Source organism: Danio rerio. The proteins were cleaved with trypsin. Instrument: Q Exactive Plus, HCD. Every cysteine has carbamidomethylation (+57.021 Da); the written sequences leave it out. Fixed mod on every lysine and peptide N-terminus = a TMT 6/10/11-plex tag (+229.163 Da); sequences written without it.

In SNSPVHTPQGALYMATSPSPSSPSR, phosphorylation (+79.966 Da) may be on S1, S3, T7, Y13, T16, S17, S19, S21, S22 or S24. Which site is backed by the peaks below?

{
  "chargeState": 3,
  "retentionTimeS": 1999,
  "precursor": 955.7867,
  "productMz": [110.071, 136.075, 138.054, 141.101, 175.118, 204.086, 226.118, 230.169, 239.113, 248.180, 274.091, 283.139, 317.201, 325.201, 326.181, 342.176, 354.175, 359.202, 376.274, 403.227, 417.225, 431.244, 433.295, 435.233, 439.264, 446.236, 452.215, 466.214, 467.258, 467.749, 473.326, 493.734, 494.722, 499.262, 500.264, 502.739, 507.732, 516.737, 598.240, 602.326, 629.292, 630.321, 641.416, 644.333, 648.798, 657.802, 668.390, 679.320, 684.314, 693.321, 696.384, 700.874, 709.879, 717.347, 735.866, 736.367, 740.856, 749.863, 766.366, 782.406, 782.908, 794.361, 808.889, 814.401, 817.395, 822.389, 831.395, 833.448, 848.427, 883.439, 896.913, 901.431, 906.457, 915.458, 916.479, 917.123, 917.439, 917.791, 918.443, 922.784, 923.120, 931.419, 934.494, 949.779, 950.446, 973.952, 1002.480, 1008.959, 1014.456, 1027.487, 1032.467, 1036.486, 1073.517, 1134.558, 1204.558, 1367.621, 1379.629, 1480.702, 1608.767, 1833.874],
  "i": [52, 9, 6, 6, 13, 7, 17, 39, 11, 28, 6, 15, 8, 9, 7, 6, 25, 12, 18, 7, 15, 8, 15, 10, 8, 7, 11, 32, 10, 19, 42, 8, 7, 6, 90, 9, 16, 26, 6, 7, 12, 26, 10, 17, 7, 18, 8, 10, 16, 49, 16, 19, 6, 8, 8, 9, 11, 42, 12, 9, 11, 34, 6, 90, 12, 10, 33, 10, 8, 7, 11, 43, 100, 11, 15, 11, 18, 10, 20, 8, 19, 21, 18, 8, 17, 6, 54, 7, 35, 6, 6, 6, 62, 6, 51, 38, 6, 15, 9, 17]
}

It sits on S3: SNS[Phospho]PVHTPQGALYMATSPSPSSPSR. b(1) at 317.201 and b(2) at 431.244: consistent with S3, not with S1. Placement on S3 fits b(6)^2+ at 466.214, b(5) at 794.361 and b(6) at 931.419; placement on T7 does not. The observation of b(11)^2+ at 693.321, b(12)^2+ at 749.863 and y(13) at 1367.621 is consistent with S3 and inconsistent with Y13.

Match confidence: near certain, 99%
Marked peaks:
110.071,imm H
136.075,imm Y
175.118,y(1)
226.118,PQ internal
230.169,intact tag
239.113,HT internal
283.139,PQG internal
317.201,b(1)
342.176,y(3)-NH3
354.175,PQGA internal
359.202,y(3)
417.225,b(6)-H3PO4^2+
431.244,b(2)
435.233,PVHT internal
446.236,y(4)
466.214,b(6)^2+
467.258,PQGAL internal
467.749,b(7)-H3PO4^2+
500.264,b(3)-H3PO4
507.732,b(7)-H2O^2+
516.737,b(7)^2+
598.240,b(3)
629.292,b(9)^2+
630.321,y(6)
644.333,b(11)-H3PO4^2+
648.798,b(10)-H2O^2+
657.802,b(10)^2+
684.314,y(13)^2+
693.321,b(11)^2+
696.384,b(5)-H3PO4
700.874,b(12)-H3PO4^2+
717.347,y(7)
740.856,y(14)^2+
749.863,b(12)^2+
766.366,a(5)
782.406,b(13)-H3PO4^2+
782.908,b(13)-H3PO4^2+ 13C
794.361,b(5)
814.401,y(8)
822.389,b(13)-H2O^2+
831.395,b(13)^2+
833.448,b(6)-H3PO4
896.913,b(14)^2+
901.431,y(9)
917.439,y(18)^2+
923.120,precursor-H3PO4^3+
931.419,b(6)
934.494,b(7)-H3PO4
949.779,precursor-H2O^3+
973.952,b(16)-H2O^2+
1002.480,y(10)
1014.456,b(7)-H2O
1027.487,y(20)-H2O^2+
1032.467,b(7)
1036.486,y(20)^2+
1073.517,y(11)
1134.558,y(22)^2+
1204.558,y(12)
1367.621,y(13)
1480.702,y(14)
1608.767,y(16)
1833.874,y(18)